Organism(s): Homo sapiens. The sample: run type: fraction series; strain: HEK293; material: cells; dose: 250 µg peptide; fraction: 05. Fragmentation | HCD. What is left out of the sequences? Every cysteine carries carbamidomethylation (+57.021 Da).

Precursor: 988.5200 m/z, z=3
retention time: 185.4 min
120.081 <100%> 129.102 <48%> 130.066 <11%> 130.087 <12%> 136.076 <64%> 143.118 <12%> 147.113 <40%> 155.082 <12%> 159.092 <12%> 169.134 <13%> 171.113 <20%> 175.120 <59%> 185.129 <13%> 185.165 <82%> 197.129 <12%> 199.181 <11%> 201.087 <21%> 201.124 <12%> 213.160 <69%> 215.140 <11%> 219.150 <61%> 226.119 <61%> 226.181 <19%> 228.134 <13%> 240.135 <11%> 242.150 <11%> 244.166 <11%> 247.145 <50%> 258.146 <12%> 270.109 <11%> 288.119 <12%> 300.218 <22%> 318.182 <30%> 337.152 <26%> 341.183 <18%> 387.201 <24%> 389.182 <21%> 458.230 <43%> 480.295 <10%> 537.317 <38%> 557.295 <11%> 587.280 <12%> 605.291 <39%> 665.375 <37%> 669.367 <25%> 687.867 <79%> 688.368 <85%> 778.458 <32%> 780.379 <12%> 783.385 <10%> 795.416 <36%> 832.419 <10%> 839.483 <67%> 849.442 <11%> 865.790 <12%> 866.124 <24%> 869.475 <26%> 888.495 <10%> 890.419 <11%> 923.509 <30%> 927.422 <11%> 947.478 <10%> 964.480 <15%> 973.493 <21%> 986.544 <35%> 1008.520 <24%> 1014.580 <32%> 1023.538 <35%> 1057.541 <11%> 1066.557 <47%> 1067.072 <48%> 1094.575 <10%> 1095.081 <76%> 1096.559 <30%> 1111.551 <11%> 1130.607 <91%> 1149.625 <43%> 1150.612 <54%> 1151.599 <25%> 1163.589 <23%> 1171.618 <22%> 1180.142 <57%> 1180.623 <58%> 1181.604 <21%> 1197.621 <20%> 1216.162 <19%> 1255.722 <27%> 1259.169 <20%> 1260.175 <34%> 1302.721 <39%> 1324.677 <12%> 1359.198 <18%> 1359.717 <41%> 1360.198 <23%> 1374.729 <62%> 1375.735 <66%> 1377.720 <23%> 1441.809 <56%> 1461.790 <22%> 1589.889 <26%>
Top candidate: FVAESAVAGSAEANAFSVLQHVLGAGPHVK
Assignment confidence: 0.99
Modified residues: none
Calculated mass: 2962.5301 Da
Backbone bonds with an ion: 15 of 29
Protein match: Cytochrome b-c1 complex subunit 2, mitochondrial (UQCRC2, P22695)
Position in protein: 271-300
Protein's organism: Homo sapiens
Neutral mass: 2962.538 Da
Peak labels: imm(F) = 120.08, y1-H2O = 129.10, y1-NH3 = 130.09, y1 = 147.11, a2 = 219.15, internal-AGP = 226.12, internal-VAG = 228.13, internal-SAV-H2O = 240.14, internal-AVA = 242.15, b2 = 247.15, internal-SAV = 258.15, internal-AES-H2O = 270.11, internal-AES = 288.12, b3 = 318.18, y4 = 480.30, y5 = 537.32, b6-H2O = 587.28, b6 = 605.29, y7 = 665.38, y8 = 778.46, b9 = 832.42, y10 = 1014.58, y21++ = 1066.56, y22++ = 1095.08, y23++ = 1130.61, y24-NH3++ = 1171.62, y24++ = 1180.14, y12 = 1255.72, y26++ = 1259.17, y28++ = 1359.20, y14 = 1441.81